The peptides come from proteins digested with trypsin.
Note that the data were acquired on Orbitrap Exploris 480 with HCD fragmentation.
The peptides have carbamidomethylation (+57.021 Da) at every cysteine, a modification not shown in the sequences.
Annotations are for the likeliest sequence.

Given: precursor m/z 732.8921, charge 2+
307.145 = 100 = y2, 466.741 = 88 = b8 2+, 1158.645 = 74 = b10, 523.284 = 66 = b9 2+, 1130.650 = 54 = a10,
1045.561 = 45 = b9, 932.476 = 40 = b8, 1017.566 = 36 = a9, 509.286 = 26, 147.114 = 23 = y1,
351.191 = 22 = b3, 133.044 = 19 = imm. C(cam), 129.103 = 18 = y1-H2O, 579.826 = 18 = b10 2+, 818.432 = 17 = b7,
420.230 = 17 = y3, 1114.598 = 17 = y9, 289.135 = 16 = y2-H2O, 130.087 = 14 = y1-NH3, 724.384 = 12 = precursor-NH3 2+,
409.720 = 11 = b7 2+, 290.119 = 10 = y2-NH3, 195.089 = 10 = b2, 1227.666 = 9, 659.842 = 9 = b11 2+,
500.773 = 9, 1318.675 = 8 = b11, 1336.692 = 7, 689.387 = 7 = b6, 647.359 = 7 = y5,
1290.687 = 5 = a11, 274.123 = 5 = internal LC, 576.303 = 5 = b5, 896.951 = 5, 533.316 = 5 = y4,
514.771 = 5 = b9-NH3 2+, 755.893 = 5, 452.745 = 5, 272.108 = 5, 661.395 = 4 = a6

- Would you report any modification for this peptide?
  None.

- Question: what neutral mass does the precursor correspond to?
  Subtract 1.00728 from the m/z and multiply the result by 2: 1463.770 Da.

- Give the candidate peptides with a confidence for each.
  - GHRPQLENLLCK (confidence 99%)